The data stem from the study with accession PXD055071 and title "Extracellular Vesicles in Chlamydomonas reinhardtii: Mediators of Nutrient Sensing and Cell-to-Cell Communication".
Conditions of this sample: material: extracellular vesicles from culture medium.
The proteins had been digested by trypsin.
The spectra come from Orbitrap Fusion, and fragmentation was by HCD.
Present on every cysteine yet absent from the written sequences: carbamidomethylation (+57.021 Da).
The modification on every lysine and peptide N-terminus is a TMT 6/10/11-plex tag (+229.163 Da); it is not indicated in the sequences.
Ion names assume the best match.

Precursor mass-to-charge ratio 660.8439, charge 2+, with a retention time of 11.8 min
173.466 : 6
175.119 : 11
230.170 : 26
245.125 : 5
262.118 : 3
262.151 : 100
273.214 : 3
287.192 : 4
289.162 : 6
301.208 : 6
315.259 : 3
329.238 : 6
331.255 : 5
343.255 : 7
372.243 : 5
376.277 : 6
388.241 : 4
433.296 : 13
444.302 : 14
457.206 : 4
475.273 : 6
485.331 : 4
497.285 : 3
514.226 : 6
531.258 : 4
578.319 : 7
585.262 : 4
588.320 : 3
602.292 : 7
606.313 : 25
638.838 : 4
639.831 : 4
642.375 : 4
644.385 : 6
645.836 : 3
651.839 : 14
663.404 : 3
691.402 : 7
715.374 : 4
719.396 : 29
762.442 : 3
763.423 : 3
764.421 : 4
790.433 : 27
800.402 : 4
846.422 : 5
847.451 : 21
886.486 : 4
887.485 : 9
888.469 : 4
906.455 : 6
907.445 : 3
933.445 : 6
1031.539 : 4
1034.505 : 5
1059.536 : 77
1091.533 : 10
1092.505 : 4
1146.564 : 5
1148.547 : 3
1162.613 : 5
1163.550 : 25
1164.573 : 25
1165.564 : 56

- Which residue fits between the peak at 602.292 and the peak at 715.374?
  Gap: 113.082 | Match: leucine or isoleucine (L/I) | Residue mass: 113.084

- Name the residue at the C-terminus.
  R, arginine.

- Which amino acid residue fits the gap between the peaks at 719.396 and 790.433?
  It works out to 71.037, which fits alanine (A) (residue mass 71.037).

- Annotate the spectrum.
  y1 +R (175.119); y2 +S (262.151); y5 +GPD (531.258); y6 +A (602.292); y7 +I (715.374); y8 +M (846.422); y9 +S (933.445); b1 +G (287.192); b2 +T (388.241); b3 +S (475.273); b4 +M (606.313); b5 +I (719.396); b6 +A (790.433); b7 +G (847.451); b9 +PD (1059.536); b10 +S (1146.564); y2-NH3 (245.125); y4-NH3 (457.206); y5-NH3 (514.226); y6-NH3 (585.262); a4 (578.319); a5 (691.402); a6 (762.442); a9 (1031.539); p-H2O++ (651.839); cleaved tag (230.170)

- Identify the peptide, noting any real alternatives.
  {"GTSMIAGPDSR": 0.99}

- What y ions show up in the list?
  y1, y2, y5, y6, y7, y8 and y9.

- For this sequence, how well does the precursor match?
  The theoretical m/z is 660.8426, which gives an error of +2.0 ppm.